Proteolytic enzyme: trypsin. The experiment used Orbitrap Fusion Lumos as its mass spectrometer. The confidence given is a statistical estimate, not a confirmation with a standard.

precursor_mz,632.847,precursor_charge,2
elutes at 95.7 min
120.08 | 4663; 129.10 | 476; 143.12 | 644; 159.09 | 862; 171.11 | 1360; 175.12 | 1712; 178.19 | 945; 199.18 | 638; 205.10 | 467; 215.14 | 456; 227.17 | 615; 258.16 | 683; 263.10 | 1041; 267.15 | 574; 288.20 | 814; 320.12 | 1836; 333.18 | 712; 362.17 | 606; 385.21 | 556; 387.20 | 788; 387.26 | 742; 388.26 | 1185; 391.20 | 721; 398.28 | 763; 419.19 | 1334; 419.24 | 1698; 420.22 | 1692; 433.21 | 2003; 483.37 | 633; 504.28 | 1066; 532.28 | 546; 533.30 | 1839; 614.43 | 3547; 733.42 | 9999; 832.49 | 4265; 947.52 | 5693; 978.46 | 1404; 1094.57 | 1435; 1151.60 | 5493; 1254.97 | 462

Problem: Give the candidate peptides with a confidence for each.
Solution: IGFDVVTLSGTR
Certainty: firm
Lower-ranked matches: none in contention

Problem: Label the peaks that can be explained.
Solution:
| m/z | ion |
|---|---|
| 120.08 | imm(F) |
| 143.12 | a2 |
| 171.11 | b2 |
| 175.12 | y1 |
| 205.10 | int. GF |
| 215.14 | int. TL |
| 263.10 | int. FD |
| 320.12 | int. GFD |
| 333.18 | y3 |
| 362.17 | int. FDV |
| 419.19 | int. GFDV |
| 420.22 | y4 |
| 433.21 | b4 |
| 504.28 | a5 |
| 532.28 | b5 |
| 533.30 | y5 |
| 733.42 | y7 |
| 832.49 | y8 |
| 947.52 | y9 |
| 1094.57 | y10 |
| 1151.60 | y11 |

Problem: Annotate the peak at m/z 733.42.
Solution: The ion at m/z 733.42 is y7, corresponding to the last 7 residues (VTLSGTR), charge 1+.